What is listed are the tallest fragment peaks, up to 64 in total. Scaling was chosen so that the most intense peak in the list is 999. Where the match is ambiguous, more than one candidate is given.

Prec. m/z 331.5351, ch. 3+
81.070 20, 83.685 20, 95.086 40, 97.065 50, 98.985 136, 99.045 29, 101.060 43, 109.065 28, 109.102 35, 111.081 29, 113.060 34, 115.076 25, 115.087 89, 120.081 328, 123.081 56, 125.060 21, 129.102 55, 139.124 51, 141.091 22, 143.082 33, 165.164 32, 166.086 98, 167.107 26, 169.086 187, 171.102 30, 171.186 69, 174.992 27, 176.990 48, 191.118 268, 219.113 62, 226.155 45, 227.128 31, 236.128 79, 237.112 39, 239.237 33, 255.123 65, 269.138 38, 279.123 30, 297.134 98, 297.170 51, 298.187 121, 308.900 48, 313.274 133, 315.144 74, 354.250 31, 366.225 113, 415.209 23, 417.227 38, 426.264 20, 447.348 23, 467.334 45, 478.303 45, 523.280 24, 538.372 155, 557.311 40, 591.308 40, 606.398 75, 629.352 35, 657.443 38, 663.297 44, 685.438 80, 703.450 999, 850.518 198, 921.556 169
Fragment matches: 115.087 a_2, 120.081 immonium F, 143.082 b_2, 166.086 y_1, 219.113 y_2-H2O, 354.250 PKK internal, 467.334 PKKL internal, 478.303 y_4, 538.372 PKKLA internal, 606.398 y_5, 703.450 y_6, 850.518 y_7, 921.556 y_8
Top candidate: AAFPKKLAF, 0.99
Monoisotopic mass: 991.5855 Da
Matched intensity: 46%
Cleavages seen: 6 of 8
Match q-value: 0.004
From protein: Vesicle-trafficking protein SEC22b (SEC22B, O75396)
Order not fixed by the main ion series: K6-A8

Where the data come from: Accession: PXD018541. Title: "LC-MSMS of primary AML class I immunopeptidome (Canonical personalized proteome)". Sampled organism(s): Homo sapiens. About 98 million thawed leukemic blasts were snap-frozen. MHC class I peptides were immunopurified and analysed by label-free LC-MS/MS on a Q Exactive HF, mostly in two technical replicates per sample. Experimental condition: material: xenograft tumor from NSG mouse; clinical group: acute myeloid leukemia; extract: MHC class I peptides. Data were acquired on peptides that had not been treated with a protease. Instrument for these spectra: Q Exactive HF.